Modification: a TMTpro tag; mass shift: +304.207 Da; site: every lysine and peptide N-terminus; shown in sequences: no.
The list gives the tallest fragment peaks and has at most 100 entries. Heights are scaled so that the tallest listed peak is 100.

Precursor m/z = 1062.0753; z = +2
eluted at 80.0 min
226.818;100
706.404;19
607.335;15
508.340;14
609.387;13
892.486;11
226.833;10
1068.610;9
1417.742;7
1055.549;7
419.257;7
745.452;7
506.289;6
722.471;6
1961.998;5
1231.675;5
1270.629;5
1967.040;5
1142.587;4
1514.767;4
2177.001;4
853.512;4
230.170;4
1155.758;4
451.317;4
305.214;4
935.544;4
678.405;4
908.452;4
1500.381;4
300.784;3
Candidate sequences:
#1 NSTVWYSQMLTGK (99%)
Formula: C83[13C]14H153N19[15N]4O27S; Calculated monoisotopic mass: 2122.1378 Da; Precursor mass error: -0.8 ppm; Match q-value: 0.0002; Source protein: beta-lactamase (Bd3212, Q6MIE8); Protein positions: 128-140; Organism: Bdellovibrio bacteriovorus; Observed mass: 2122.136 Da; Stretches of unproven order: none
Labelled peaks:
305.214  whole tag
419.257  b1+
451.317  y1+
506.289  b2+
508.340  y2+
607.335  b3+
609.387  y3+
678.405  a4+
706.404  b4+
722.471  y4+
853.512  y5+
892.486  b5+
1055.549  b6+
1068.610  y7+
1142.587  b7+
1231.675  y8+
1270.629  b8+
1417.742  y9+
1514.767  b10+

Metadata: Source species: Bdellovibrio bacteriovorus HD100. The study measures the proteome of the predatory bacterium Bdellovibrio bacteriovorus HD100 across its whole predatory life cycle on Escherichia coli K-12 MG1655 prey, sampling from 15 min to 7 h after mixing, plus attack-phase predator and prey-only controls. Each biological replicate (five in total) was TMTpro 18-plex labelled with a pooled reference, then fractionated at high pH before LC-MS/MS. Conditions of this sample: strain: HD100 and K-12 MG1655; material: cell pellet; genotype: wild type; medium: Ca/HEPES buffer. Proteins were proteolysed with trypsin. Acquisition instrument: Orbitrap Fusion Lumos.